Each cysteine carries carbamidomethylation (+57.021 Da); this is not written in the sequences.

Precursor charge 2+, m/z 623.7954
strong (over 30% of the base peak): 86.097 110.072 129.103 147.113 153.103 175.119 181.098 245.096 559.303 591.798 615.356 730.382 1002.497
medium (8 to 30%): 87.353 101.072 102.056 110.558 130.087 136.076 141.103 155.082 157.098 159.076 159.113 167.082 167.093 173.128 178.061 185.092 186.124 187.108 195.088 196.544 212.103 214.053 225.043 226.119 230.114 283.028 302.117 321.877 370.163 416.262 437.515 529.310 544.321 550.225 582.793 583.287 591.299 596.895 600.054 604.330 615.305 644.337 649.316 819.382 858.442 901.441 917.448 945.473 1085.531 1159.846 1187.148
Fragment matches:
mz,ion
175.119,y1 +R
416.262,y3 +QL
544.321,y4 +Q
615.356,y5 +A
730.382,y6 +D
858.442,y7 +Q
945.473,y8 +S
1002.497,y9 +G
245.096,b2 +PM(+15.99)
302.117,b3 +G
1085.531,y10-CH4SO
181.098,b2-CH4SO
591.798,precursor-CH4SO++
86.097,immonium L/I
101.072,immonium Q
First choice: PM(+15.99)GSQDAQQLR
Confidence in the match: about even, 60%
Next best: P(+15.99)MGSQDAQQLR, less likely, 35%
Protein: Zinc finger, FYVE domain containing 21 (ZFYVE21, A0A671XJE4); Organism: Sparus aurata; Observed mass: 1245.576 Da

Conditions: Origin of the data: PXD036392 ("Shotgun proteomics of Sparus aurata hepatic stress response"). The sample comes from Sparus aurata. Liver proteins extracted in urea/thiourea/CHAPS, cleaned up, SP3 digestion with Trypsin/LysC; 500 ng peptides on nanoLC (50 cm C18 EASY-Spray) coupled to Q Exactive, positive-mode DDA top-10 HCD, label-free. The protease here was trypsin. The instrument in this experiment was Q Exactive.